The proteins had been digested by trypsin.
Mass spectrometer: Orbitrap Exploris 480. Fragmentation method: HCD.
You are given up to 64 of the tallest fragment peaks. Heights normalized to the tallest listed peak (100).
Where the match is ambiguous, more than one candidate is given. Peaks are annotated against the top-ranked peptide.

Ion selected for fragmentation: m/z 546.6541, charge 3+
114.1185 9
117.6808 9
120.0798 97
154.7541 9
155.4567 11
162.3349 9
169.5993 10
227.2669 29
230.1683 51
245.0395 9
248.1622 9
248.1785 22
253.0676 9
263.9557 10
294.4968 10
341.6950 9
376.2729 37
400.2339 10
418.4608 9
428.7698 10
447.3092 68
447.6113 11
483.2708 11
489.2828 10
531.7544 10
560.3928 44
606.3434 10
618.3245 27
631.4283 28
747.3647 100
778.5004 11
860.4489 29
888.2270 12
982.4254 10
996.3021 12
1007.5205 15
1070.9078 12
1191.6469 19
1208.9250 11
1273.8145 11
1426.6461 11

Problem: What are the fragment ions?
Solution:
* 376.2729 = y1 +K(+229.16)
* 447.3092 = y2 +A
* 560.3928 = y3 +I
* 631.4283 = y4 +A
* 778.5004 = y5 +F
* 489.2828 = b3 +(+229.16)-STA
* 618.3245 = b4 +E
* 747.3647 = b5 +E
* 860.4489 = b6 +I
* 1007.5205 = b7 +F
* 1191.6469 = b9 +AI
* 400.2339 = b2-H2O
* 120.0798 = immonium F
* 230.1683 = tag ion

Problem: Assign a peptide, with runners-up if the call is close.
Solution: (+229.16)-STAEEIFAIAK(+229.16) (prob. 0.99)